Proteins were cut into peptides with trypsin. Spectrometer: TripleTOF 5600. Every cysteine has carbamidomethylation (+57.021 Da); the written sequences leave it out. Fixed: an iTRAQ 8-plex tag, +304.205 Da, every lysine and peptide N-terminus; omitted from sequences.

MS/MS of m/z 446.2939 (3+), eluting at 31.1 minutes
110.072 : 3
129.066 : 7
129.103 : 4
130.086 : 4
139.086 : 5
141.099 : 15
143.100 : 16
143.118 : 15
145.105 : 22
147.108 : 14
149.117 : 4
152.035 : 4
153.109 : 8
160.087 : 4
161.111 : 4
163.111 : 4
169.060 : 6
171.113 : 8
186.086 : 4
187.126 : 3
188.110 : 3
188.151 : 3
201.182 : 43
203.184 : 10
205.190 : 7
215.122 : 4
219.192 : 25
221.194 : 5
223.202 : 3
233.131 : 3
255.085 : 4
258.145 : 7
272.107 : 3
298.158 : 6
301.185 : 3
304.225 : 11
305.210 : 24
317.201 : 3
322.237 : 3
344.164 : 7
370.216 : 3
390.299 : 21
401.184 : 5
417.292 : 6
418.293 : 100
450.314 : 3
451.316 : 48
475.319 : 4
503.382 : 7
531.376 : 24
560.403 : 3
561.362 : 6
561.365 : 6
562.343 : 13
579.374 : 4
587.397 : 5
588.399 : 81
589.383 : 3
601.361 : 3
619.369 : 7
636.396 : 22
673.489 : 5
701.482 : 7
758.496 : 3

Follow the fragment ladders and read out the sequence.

Neutral mass 1335.860 Da (precursor m/z 446.2939, 3+).

y series, read from the C-terminus, beginning at water plus a proton (19.018):
y1 451.316: +432.298 = K(+304.21)
y2 579.374: +128.058 = Q
y3 636.396: +57.022 = G
Mass difference, last y ion to MH+: 700.47 = a stretch that the mass alone does not identify

b series from the N-terminal end, starting value H+ (1.007):
b1 418.293: +417.286 = L/I with the terminal +304.21
b2 531.376: +113.083 = L/I
b3 588.399: +57.023 = G
b4 701.482: +113.083 = L/I
From the end of the b ladder to the whole peptide (MH+, less water): 617.37 = a stretch that the mass alone does not identify

Sequence matched: LLGLGQK (theoretical mass 1335.870 Da). Note that the steps do not separate L from I.

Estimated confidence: 99%
Peak labels: 143.118 = int(LG-CO) | 171.113 = int(LG) | 186.086 = int(GQ) | 305.210 = whole tag | 390.299 = a1 | 418.293 = b1 | 451.316 = y1 | 503.382 = a2 | 531.376 = b2 | 560.403 = a3 | 561.362 = y2-H2O | 562.343 = y2-NH3 | 579.374 = y2 | 588.399 = b3 | 619.369 = y3-NH3 | 636.396 = y3 | 673.489 = a4 | 701.482 = b4